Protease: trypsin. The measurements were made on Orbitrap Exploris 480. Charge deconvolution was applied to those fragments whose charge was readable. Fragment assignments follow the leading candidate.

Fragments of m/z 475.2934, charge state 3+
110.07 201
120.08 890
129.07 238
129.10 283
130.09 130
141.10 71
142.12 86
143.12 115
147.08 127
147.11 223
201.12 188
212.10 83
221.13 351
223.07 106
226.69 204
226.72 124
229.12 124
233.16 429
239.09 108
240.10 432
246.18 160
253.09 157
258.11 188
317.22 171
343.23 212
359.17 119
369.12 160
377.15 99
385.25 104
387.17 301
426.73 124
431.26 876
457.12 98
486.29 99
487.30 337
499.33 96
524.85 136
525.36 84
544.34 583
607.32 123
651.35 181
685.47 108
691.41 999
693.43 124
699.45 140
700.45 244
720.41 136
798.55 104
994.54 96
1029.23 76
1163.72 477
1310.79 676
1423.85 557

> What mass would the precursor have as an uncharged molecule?
Applying (m/z − 1.00728) × 3 yields 1422.858 Da.

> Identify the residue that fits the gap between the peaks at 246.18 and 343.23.
Subtraction gives 97.05, which matches the residue mass of proline (P) (97.05).

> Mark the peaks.
ion	m/z
immonium F	120.08
y(11)	1310.79
y(10)	1163.72
a(2)	233.16
y(1)-H2O	129.10
y(1)	147.11
y(3)	343.23
immonium H	110.07
y(2)	246.18
y(9)^2	524.85
y(1)-NH3	130.09
y(6)	685.47
y(7)	798.55

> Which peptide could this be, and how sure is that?
LFDHLLTLKPVK [0.99]

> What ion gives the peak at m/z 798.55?
m/z 798.55 is y(7): the last 7 residues (LTLKPVK), charge 1+.